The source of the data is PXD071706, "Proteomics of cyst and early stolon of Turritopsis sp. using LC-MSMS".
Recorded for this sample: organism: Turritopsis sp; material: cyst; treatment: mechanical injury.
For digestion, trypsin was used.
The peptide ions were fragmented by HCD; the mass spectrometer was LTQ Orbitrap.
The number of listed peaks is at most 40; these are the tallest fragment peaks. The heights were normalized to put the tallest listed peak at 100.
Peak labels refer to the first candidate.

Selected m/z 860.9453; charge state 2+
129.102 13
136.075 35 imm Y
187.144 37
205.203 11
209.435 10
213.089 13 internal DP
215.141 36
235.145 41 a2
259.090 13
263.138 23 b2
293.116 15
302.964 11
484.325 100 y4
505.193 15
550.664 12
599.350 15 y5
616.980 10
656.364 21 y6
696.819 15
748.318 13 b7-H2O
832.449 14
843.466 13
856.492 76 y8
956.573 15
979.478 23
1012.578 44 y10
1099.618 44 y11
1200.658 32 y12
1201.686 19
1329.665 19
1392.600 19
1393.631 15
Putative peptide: VYEETSGVTVGDPVLR
Certainty: very strong
PTMs: none
Molecular formula: C75H121N19O27
Theoretical neutral mass: 1719.8679 Da
Error: +4.7 ppm
Backbone bonds with an ion: 8 of 15
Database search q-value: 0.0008
Neutral mass: 1719.876 Da